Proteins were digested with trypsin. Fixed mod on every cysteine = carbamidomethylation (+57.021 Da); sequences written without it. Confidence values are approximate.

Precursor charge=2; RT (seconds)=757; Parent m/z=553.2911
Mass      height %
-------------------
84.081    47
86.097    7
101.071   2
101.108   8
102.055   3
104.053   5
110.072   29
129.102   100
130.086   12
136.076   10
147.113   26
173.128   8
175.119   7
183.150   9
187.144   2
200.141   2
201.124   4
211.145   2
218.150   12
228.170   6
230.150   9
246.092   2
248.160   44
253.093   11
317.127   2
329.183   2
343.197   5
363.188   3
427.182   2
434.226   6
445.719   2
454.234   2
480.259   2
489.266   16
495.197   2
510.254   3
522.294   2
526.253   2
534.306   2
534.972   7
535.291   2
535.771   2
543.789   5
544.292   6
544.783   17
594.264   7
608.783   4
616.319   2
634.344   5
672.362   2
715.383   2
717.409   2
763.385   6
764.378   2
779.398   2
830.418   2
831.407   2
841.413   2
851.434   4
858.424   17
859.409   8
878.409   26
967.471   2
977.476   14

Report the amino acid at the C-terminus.
That is lysine (K).

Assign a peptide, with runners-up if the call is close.
KVDETVADTK
Est. probability: 99%

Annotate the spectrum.
147.11  y1
248.16  y2
363.19  y3
434.23  y4
634.34  y6
763.39  y7
878.41  y8
977.48  y9
228.17  b2
343.20  b3
672.36  b6
858.42  b8
129.10  y1-18
130.09  y1-17
230.15  y2-18
211.15  b2-17
454.23  b4-18
101.11  a1
544.29  precursor-18^2
544.78  precursor-17^2
84.08  immonium K-17
102.06  immonium E

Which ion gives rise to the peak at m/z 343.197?
For m/z 343.197, the assignment is b3: the first 3 residues (KVD), charge 1+.

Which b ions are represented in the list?
b2, b3, b6 and b8.

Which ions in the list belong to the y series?
y1, y2, y3, y4, y6, y7, y8 and y9.